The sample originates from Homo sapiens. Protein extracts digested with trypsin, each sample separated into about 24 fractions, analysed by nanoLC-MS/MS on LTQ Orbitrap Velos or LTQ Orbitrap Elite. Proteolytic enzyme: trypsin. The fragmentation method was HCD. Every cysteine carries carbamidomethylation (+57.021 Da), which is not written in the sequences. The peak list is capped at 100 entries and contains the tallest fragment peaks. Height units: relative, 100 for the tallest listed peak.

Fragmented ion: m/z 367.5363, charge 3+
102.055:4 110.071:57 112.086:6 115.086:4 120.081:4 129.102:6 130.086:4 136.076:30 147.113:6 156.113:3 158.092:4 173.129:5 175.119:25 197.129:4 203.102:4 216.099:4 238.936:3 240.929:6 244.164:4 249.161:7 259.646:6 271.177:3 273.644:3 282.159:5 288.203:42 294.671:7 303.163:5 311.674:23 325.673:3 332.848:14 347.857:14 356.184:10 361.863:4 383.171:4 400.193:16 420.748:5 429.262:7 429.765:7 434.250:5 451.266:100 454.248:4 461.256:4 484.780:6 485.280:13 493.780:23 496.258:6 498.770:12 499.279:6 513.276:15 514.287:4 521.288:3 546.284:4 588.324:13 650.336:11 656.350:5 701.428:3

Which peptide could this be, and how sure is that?
NERLHYLR [0.99]

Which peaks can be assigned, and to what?
451.27 = y3, 110.07 = Imm-H, 288.20 = y2, 136.08 = Imm-Y, 175.12 = y1, 493.78 = y7²⁺, 400.19 = b3, 513.28 = b4, 588.32 = y4, 485.28 = a4, 650.34 = b5, 429.77 = y6²⁺ isotope, 429.26 = y6²⁺, 112.09 = Imm-R-NH3, 420.75 = y6-NH3²⁺, 383.17 = b3-NH3, 102.06 = Imm-E, 216.10 = a2, 158.09 = y1-NH3, 361.86 = precursor-NH3³⁺, 271.18 = y2-NH3, 325.67 = b5²⁺

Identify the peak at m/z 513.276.
mz=513.276; ion=b4; description=the first 4 residues (NERL), charge 1+

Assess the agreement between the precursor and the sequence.
Theoretical m/z 367.5368; mass error -1.5 ppm.

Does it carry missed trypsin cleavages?
It contains 1, located after R3.